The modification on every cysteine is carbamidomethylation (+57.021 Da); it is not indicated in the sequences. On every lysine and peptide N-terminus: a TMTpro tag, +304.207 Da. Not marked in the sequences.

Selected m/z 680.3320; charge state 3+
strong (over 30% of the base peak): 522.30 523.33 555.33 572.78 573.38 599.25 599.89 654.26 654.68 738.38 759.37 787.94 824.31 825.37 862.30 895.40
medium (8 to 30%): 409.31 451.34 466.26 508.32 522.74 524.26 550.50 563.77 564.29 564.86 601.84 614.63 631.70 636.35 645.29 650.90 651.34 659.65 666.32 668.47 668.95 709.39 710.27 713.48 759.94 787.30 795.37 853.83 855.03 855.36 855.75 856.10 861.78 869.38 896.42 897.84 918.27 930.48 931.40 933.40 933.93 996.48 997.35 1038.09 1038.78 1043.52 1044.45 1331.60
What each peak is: [(466.26, "y4"), (523.33, "y5"), (709.39, "y6"), (895.40, "y8"), (996.48, "y9"), (930.48, "b5"), (1043.52, "b6"), (522.30, "b6(2+)"), (572.78, "b7(2+)"), (666.32, "b9(2+)"), (787.30, "b11(2+)"), (563.77, "b7-H2O(2+)"), (599.25, "b8-H2O(2+)"), (555.33, "b2 or y10(2+)"), (824.31, "y7 or y14(2+)"), (524.26, "y5 iso1"), (931.40, "b5 iso1")]
What it could be:
1. SYPYDLTADWGYGAR	90%
PTMs: only the fixed ones
Explained intensity: 30%
Cleavages seen: 6 of 14
Protein's organism: Streptomyces formicae
Precursor neutral mass: 2037.974 Da
Order taken from the database: S1-D5, A8-D9, Y12-R15

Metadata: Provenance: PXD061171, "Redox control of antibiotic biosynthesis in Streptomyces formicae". The sample originates from Streptomyces formicae. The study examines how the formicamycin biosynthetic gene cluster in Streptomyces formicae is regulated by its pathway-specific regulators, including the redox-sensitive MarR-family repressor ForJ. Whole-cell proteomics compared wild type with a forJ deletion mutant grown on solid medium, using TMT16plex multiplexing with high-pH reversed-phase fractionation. Recorded for this sample: material: whole-cell biomass; medium: SFM agar; time: 5 days growth. Digestion enzyme: trypsin. Peptides were fragmented with CID and the spectra were recorded on Orbitrap Eclipse. MS2 resolution: low (0.5 m/z tolerance).